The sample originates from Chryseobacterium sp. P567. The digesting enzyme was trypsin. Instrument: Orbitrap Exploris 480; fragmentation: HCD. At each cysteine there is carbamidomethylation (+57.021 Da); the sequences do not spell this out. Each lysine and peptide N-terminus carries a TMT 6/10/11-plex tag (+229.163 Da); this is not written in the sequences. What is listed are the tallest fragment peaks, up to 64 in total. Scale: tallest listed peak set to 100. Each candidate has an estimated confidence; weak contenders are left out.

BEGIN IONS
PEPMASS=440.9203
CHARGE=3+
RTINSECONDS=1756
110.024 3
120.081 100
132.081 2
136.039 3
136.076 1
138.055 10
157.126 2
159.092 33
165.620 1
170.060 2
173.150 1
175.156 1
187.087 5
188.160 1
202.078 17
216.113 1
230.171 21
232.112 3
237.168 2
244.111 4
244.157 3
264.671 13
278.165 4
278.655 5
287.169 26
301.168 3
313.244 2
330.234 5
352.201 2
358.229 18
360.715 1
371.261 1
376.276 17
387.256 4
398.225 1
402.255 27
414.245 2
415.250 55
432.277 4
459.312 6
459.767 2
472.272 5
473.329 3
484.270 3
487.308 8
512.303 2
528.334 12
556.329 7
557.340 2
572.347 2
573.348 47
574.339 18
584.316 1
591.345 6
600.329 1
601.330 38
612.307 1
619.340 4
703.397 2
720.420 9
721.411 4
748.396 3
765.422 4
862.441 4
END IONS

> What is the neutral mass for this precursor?
Take the m/z, subtract 1.00728, multiply what remains by 3, and you get 1319.739 Da.

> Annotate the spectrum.
376.276 (y1), 459.312 (y2), 720.420 (y4), 360.715 (y4(2+)), 358.229 (b1), 415.250 (b2), 601.330 (b3), 748.396 (b4), 862.441 (b5), 556.329 (y3-NH3), 703.397 (y4-NH3), 352.201 (y4-NH3(2+)), 398.225 (b2-NH3), 330.234 (a1), 387.256 (a2), 120.081 (Imm-F), 159.092 (Imm-W), 230.171 (tag ion)

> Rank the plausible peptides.
QGWFNT(-18.01)K, probability 0.90

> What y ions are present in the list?
y1, y2 and y4.

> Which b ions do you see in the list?
b1, b2, b3, b4 and b5.

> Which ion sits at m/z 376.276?
The signal at m/z 376.276 is annotated y1: the last residue (K), charge 1+.

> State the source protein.
OmpA family protein (EU348_05920, A0A411DK54, Chryseobacterium indologenes), residues 112 to 118 (other genes whose proteins hold it: 7).